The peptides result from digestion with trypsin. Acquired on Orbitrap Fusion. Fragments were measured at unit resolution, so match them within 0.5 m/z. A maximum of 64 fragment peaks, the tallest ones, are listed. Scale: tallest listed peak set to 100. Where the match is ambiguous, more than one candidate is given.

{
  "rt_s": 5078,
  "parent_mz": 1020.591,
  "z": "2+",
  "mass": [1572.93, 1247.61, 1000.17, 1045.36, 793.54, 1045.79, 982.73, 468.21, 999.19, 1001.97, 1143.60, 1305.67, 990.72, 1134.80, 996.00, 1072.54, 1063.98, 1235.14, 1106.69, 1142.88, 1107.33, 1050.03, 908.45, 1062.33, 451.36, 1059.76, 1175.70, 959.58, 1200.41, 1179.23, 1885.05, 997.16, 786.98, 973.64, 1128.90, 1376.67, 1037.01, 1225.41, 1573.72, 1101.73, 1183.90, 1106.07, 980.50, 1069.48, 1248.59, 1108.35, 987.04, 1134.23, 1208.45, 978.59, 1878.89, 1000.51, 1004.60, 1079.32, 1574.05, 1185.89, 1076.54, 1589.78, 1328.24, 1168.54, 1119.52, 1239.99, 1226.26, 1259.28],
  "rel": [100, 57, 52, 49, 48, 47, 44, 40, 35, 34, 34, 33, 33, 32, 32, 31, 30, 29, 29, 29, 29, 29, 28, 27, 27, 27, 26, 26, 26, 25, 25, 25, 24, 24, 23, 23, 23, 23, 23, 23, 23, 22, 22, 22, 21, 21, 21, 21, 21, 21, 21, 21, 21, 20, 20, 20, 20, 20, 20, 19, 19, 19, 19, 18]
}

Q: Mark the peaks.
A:
451.36 → y1
793.54 → y4
908.45 → y5
1168.54 → y7
1305.67 → y8
1376.67 → y9
1572.93 → y11
468.21 → b1
1247.61 → b8
1589.78 → b11
1004.60 → y6-17
1248.59 → b8 13C

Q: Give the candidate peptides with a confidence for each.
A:
1. [TMTpro]-YPVAHFIDQTLK[TMTpro]	0.99

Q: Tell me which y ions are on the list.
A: y1, y4, y5, y7, y8, y9 and y11.

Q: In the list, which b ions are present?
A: b1, b8 and b11.

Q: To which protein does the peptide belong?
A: Plasma protease C1 inhibitor (SERPING1, F7F4G6), residues 457 to 468; it is shared, with other genes numbering 1.

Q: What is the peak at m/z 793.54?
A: m/z 793.54 is due to y4, that is, the last 4 residues (QTLK), charge 1+.